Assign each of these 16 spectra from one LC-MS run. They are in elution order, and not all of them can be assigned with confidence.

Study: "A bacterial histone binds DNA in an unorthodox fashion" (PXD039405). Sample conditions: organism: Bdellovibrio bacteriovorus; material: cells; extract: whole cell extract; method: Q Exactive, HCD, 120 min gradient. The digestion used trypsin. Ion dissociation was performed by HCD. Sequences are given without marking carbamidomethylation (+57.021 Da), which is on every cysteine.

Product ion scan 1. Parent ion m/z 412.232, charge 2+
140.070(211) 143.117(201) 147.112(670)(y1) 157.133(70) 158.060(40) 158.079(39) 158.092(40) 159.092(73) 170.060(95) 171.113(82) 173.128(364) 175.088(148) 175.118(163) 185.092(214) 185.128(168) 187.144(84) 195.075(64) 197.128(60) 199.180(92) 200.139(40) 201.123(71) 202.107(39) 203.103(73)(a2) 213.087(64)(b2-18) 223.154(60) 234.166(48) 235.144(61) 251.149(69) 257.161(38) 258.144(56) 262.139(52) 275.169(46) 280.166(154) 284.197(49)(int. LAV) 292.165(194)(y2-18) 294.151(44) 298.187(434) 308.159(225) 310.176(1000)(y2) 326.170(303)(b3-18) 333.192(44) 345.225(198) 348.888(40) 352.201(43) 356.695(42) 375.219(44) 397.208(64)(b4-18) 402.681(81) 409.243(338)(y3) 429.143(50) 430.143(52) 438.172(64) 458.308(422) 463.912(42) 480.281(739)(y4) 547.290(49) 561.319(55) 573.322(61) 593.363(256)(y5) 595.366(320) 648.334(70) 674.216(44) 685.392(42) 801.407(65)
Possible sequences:
  ETLAVYK, good
Intensity explained: 41%
Cleavages seen: 5 of 6
Residues the ladder does not order: E1-T2

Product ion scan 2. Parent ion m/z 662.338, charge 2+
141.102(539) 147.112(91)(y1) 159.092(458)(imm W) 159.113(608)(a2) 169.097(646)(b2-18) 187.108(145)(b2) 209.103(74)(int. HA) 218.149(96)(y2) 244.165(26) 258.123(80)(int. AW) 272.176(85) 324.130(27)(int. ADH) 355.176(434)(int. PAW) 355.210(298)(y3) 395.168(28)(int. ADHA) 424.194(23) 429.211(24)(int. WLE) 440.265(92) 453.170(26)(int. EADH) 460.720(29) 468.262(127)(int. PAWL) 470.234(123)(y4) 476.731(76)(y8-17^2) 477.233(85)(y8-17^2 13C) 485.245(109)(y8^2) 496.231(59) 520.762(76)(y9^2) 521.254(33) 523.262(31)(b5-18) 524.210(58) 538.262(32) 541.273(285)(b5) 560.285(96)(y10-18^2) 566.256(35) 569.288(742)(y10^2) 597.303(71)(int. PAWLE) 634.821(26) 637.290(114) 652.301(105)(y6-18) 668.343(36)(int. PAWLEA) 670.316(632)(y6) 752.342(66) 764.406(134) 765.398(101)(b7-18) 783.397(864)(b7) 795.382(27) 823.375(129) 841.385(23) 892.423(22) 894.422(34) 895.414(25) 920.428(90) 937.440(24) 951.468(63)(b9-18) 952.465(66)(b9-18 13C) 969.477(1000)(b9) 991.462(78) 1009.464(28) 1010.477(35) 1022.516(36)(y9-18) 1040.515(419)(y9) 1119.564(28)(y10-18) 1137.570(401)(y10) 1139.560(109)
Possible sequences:
  SVPAWLEADHAK, firm
Intensity explained: 81%
Cleavages seen: 10 of 11
Residues the ladder does not order: S1-V2

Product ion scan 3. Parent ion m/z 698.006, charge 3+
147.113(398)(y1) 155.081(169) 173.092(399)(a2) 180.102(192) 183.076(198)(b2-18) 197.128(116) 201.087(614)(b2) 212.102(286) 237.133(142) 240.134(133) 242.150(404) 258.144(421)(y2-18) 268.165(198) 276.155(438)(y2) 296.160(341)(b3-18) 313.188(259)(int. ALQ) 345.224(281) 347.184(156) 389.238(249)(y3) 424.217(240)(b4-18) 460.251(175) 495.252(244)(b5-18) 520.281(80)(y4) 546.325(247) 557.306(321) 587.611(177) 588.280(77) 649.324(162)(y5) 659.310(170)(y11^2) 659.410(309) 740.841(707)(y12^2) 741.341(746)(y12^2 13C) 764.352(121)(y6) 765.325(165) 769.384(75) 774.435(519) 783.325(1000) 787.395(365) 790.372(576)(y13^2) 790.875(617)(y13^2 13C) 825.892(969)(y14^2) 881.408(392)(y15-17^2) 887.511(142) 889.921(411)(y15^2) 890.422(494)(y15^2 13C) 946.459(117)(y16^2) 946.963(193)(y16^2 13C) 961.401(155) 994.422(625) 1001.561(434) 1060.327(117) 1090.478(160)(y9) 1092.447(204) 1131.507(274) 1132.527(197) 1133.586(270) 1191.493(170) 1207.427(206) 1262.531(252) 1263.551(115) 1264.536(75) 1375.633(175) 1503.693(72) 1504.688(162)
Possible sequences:
  EALQAVYARPNDDEMIEK, firm
Intensity explained: 51%
Cleavages seen: 13 of 17
Residues the ladder does not order: E1-A2, A8-R9, P10-D12

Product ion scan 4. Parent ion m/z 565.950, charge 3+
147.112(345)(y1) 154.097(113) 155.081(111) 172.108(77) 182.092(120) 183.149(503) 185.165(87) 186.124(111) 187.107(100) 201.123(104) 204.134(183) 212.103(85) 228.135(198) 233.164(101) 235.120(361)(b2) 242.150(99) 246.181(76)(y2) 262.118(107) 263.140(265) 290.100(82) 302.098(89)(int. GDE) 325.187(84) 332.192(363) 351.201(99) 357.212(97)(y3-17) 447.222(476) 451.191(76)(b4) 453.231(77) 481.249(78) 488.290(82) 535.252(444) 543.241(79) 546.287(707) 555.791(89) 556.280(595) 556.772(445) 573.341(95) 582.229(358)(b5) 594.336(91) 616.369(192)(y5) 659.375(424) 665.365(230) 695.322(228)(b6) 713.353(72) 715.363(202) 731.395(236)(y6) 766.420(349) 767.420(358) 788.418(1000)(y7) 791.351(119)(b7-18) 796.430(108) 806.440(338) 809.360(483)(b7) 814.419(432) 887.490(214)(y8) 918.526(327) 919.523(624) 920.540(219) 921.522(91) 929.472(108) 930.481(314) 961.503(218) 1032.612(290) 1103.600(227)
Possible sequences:
  HPSEMLNVGDEIQVK, firm
Intensity explained: 26%
Cleavages seen: 10 of 14
Residues the ladder does not order: H1-P2, S3-E4, E11-Q13

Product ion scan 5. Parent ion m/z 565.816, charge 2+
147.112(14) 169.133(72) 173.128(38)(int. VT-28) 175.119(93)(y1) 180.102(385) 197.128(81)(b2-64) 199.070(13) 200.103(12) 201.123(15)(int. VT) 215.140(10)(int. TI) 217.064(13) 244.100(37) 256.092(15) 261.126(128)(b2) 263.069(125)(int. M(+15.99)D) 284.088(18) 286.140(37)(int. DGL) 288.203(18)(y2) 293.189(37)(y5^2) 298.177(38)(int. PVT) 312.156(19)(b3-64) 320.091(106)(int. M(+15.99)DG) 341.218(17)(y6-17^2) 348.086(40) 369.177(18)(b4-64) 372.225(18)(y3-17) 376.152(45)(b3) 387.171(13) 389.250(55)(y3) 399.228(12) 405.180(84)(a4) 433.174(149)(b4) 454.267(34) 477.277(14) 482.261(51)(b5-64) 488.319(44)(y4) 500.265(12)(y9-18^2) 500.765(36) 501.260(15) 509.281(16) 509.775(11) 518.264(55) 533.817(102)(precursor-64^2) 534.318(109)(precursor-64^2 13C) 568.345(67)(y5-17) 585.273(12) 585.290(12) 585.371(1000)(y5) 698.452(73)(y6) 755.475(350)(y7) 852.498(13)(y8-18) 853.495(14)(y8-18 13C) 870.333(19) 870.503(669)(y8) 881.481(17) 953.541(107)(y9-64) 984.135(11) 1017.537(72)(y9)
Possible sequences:
  IM(+15.99)DGLPVTIR, firm
Intensity explained: 81%
Cleavages seen: 9 of 9
Residues the ladder does not order: none

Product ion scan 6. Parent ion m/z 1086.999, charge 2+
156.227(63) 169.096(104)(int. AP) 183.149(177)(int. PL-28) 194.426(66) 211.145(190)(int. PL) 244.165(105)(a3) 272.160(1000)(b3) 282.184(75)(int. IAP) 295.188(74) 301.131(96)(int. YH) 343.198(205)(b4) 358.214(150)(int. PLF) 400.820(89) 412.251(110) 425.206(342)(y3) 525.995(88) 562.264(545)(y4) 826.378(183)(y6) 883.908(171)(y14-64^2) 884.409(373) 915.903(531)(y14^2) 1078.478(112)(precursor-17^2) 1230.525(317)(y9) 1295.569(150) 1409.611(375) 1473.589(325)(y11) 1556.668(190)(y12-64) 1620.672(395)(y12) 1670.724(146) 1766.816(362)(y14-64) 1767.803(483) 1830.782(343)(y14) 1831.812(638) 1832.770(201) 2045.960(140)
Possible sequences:
  TGIAPLFNEEQM(+15.99)TYHYDK, good
Intensity explained: 66%
Cleavages seen: 8 of 17
Residues the ladder does not order: T1-I3, P5-L6, N8-E9, E10-M12, T13-Y14, Y16-K18

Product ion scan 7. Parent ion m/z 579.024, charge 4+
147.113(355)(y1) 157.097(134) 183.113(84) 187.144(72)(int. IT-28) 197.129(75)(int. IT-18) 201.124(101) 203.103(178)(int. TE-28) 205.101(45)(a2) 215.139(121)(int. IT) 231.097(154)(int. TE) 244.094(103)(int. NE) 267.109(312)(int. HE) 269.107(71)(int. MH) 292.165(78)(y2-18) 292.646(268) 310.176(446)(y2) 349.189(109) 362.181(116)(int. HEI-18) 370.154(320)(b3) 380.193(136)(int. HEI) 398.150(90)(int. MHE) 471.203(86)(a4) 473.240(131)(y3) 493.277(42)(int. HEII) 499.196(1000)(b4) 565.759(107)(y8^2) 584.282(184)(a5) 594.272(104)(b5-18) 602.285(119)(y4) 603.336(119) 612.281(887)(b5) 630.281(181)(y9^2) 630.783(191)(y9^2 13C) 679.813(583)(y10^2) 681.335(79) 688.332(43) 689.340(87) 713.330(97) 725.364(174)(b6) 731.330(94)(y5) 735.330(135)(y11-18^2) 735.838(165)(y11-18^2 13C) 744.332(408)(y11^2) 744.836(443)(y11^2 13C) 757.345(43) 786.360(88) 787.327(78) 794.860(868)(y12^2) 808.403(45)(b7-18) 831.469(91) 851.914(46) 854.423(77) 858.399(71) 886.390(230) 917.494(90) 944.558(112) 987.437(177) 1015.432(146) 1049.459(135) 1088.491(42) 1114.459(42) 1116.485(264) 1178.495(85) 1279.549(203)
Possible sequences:
  TMHEIITEVERNEEEYYK, firm
Intensity explained: 73%
Cleavages seen: 13 of 17
Residues the ladder does not order: T1-H3, R11-E13

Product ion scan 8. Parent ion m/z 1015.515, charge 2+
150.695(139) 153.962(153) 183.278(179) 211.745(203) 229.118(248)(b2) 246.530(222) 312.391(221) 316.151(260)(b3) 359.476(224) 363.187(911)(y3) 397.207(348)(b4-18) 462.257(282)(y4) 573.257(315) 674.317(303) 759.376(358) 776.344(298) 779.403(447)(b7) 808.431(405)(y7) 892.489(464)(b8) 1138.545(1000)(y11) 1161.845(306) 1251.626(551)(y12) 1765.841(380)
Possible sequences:
  DLSVVHQLGSADFQAVSEK, good
Intensity explained: 60%
Cleavages seen: 7 of 18
Residues the ladder does not order: D1-L2, V4-Q7, G9-D12, F13-A15, S17-K19

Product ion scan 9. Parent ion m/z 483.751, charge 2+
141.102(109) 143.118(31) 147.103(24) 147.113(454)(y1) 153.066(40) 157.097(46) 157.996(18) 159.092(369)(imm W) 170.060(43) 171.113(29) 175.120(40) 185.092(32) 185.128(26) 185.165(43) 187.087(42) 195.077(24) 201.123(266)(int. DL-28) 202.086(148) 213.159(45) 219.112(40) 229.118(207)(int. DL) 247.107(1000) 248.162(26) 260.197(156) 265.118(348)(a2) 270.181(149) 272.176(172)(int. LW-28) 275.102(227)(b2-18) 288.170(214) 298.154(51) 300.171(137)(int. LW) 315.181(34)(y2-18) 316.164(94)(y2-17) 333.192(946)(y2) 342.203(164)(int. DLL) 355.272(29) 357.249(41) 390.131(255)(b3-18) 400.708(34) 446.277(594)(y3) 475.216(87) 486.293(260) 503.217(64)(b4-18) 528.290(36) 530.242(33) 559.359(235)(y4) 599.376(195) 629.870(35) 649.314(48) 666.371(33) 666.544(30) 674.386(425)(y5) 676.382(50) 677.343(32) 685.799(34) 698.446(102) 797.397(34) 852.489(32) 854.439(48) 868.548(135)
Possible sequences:
  EYDLLWK, good
Intensity explained: 57%
Cleavages seen: 5 of 6
Residues the ladder does not order: E1-Y2

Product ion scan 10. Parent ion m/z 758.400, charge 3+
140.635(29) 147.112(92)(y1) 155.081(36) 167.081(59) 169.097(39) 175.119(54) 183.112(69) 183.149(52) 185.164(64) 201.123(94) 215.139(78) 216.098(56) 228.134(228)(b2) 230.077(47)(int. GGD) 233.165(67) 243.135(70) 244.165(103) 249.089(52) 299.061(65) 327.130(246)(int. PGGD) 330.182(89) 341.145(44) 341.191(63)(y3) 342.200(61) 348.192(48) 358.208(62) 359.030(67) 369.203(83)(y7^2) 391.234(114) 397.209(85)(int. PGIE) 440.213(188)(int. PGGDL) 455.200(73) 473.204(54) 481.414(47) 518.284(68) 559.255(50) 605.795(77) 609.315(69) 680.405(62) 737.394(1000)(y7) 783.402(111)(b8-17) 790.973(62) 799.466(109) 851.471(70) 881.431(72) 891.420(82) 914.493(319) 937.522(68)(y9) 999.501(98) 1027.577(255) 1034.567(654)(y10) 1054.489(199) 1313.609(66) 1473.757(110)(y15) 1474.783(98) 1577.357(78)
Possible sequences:
  LNTSGVDLPGGDLPSLPGIEHGK, good
Intensity explained: 46%
Cleavages seen: 7 of 22
Residues the ladder does not order: L1-N2, T3-L8, P9-L13, S15-L16, P17-E20, H21-G22

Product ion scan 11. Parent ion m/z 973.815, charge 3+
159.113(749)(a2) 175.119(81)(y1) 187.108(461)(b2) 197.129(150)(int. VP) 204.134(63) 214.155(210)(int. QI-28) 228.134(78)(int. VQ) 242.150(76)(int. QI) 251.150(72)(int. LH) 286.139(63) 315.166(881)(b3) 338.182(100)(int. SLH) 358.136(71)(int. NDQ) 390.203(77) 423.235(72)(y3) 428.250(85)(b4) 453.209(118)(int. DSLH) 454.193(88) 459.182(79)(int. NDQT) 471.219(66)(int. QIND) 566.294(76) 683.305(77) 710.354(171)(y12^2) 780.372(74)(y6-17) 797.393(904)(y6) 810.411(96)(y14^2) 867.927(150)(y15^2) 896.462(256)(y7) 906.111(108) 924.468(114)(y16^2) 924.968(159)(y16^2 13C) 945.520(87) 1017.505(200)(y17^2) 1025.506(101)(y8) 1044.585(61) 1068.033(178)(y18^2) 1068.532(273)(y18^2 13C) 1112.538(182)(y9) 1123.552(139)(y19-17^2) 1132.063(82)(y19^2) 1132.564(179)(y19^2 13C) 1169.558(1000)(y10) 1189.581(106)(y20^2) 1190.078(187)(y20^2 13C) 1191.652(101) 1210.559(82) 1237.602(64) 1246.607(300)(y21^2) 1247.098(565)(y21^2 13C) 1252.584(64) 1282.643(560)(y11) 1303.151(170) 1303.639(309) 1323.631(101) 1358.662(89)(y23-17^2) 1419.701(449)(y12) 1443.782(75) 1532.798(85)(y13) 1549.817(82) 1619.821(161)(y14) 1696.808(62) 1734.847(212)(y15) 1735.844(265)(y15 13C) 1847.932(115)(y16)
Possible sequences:
  SVQINDQTWIDSLHLGSEVPNYFTR, firm
Intensity explained: 86%
Cleavages seen: 20 of 24
Residues the ladder does not order: S1-V2, P20-Y22, F23-T24

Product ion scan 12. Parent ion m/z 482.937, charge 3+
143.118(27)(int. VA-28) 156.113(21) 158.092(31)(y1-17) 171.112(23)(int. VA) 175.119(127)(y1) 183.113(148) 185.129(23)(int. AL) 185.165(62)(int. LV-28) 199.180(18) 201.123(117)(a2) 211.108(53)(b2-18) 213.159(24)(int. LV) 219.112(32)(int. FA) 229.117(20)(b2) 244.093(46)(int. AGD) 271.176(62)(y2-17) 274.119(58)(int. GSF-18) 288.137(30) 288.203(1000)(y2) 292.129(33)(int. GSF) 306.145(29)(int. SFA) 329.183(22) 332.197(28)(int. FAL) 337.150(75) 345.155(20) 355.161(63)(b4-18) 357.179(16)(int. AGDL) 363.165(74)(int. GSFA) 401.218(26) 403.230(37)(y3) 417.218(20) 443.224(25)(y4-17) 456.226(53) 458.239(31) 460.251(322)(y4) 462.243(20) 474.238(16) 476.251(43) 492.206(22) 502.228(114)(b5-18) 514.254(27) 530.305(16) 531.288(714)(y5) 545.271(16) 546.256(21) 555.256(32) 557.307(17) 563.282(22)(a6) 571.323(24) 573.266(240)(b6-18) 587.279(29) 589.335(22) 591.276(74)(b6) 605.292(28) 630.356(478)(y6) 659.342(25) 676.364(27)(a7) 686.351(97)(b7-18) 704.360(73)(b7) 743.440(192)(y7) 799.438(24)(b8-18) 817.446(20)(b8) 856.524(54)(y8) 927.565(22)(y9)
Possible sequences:
  EVGSFALLVAGDLR, firm
Intensity explained: 84%
Cleavages seen: 10 of 13
Residues the ladder does not order: E1-V2, G3-F5

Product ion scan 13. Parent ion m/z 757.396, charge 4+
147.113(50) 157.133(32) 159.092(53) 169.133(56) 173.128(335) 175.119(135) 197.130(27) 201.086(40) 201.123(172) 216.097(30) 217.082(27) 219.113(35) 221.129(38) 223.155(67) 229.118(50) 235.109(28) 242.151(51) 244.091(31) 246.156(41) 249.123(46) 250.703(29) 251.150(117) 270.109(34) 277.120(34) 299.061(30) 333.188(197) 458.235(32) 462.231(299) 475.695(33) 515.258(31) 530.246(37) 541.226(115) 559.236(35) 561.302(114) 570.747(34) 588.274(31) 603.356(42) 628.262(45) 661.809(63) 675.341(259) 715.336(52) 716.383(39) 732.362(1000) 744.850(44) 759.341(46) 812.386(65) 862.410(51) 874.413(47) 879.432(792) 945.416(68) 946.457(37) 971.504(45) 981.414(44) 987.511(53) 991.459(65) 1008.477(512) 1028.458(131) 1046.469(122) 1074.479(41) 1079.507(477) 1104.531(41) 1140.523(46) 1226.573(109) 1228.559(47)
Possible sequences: no reliable match

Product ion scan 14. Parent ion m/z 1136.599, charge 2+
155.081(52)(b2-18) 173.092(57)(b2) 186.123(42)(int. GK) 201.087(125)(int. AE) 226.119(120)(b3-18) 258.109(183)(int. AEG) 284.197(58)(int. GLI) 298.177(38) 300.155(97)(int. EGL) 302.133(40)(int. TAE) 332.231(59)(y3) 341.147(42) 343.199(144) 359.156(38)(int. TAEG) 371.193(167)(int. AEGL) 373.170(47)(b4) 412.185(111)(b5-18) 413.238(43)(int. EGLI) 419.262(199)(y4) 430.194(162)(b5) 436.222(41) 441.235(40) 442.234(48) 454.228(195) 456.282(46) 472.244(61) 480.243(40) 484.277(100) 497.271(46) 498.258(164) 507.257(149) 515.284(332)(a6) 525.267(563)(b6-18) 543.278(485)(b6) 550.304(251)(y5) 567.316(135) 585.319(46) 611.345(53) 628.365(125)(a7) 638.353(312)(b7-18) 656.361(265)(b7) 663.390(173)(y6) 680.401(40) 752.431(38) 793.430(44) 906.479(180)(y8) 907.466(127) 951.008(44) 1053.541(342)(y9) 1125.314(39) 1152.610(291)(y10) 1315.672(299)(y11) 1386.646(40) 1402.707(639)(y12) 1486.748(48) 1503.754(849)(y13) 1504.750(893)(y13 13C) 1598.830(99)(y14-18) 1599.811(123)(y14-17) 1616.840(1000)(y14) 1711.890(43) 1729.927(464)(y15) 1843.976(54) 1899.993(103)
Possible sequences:
  ATAEGLILTSYVFNELMSGKK, firm
Intensity explained: 82%
Cleavages seen: 15 of 20
Residues the ladder does not order: A1-T2, A3-E4, N14-E15, G19-K21

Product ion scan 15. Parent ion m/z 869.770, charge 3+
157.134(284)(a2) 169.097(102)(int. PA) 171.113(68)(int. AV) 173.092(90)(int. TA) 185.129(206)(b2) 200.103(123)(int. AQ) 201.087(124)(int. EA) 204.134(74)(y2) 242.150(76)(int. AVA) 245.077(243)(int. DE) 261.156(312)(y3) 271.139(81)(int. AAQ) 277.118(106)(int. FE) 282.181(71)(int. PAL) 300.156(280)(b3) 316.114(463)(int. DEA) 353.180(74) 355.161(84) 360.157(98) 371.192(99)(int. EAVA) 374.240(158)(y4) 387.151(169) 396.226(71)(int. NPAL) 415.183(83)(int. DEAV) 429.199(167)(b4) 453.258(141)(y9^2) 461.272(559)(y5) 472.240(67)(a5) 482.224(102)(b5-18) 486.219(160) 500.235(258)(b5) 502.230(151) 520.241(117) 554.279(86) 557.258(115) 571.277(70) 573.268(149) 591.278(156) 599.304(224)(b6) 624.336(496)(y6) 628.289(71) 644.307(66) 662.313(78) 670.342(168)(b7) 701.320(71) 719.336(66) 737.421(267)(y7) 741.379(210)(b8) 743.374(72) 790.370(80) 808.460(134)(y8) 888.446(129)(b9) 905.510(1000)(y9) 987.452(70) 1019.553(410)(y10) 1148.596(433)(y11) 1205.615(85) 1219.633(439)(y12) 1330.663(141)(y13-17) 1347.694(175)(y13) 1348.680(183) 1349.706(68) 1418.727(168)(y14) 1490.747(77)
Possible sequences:
  ALDEAVAAFETAAQAENPALYSLGGK, firm
Intensity explained: 78%
Cleavages seen: 21 of 25
Residues the ladder does not order: A1-L2, E10-A12, G25-K26

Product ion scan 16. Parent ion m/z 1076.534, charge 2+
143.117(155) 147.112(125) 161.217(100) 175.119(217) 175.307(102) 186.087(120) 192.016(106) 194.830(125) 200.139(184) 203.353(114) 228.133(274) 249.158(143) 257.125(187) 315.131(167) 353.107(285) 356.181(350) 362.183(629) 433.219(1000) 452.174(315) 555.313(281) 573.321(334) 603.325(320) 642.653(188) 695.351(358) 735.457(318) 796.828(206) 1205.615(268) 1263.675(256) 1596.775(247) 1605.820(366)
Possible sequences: unknown